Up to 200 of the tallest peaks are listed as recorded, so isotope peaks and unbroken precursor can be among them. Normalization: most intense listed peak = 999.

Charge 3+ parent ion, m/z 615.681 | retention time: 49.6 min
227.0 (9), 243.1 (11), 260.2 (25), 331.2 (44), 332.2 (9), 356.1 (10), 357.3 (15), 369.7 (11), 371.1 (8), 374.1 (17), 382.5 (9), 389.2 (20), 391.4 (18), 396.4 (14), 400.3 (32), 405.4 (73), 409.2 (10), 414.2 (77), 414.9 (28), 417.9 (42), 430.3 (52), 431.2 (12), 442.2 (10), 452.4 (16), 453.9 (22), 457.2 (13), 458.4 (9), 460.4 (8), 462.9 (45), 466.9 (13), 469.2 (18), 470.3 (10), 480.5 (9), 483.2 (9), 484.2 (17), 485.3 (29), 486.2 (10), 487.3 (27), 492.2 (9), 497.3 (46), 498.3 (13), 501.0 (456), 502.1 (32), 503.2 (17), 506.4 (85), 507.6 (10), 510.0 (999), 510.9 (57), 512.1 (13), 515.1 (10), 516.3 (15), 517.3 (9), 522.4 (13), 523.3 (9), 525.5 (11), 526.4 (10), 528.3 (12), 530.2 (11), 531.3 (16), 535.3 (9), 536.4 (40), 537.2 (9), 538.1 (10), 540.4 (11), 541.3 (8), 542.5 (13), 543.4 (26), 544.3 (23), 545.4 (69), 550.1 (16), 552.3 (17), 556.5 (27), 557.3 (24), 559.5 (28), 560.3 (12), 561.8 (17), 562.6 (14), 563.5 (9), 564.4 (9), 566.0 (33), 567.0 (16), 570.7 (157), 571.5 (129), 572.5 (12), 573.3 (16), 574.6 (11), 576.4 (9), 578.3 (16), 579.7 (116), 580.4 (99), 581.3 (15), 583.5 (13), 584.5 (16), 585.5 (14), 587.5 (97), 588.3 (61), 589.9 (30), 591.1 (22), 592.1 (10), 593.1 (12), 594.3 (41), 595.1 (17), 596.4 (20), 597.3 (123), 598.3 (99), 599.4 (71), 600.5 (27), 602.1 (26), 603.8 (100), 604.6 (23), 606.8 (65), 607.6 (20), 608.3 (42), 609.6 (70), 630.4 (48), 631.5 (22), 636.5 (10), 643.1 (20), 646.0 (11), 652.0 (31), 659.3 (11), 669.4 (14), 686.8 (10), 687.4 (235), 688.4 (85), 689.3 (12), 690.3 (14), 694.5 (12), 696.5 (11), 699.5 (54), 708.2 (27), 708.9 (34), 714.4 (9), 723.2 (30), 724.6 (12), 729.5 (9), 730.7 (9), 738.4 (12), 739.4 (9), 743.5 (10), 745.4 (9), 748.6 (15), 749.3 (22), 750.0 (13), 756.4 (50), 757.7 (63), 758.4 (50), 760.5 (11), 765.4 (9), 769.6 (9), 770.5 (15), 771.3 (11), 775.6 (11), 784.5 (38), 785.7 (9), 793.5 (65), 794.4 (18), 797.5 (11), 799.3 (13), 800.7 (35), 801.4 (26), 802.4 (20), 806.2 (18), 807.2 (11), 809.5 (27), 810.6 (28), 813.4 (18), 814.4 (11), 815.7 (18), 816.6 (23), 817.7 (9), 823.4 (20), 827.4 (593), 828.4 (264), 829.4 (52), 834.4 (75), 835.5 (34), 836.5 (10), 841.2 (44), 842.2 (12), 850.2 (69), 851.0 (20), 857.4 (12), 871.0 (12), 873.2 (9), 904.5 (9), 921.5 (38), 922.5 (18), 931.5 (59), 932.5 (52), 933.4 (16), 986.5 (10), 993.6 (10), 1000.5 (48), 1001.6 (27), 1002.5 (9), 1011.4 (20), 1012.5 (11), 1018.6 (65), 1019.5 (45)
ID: SFAHLSLAPSFGSLVALK, probability 99%
Mods: none
Bond coverage: 10 of 17
Neutral mass: 1844.021 Da
Residues whose order the peaks leave open: S1-L7, L17-K18
Assignments: y2 at 260.2 | y3 at 331.2 | y4 at 430.3 | y4 isotope at 431.2 | y10-H2O^2 at 501.0 | b10^2 at 506.4 | y10^2 at 510.0 | y5 at 543.4 | b11-H2O^2 at 570.7 | b11^2 at 579.7 | y6 at 630.4 | y6 isotope at 631.5 | y7 at 687.4 | y7 isotope at 688.4 | b7 at 756.4 | b8 at 827.4 | b8 isotope at 828.4 | y8 at 834.4 | y8 isotope at 835.5 | y9 at 921.5 | y9 isotope at 922.5 | y10 at 1018.6 | y10 isotope at 1019.5

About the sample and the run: Recorded for this sample: run type: standard; material: synthetic tryptic peptide pool. For these measurements the instrument was Orbitrap Fusion ETD and fragmentation was done by CID. MS2 resolution: low (0.5 m/z tolerance). The peptides are synthetic standards.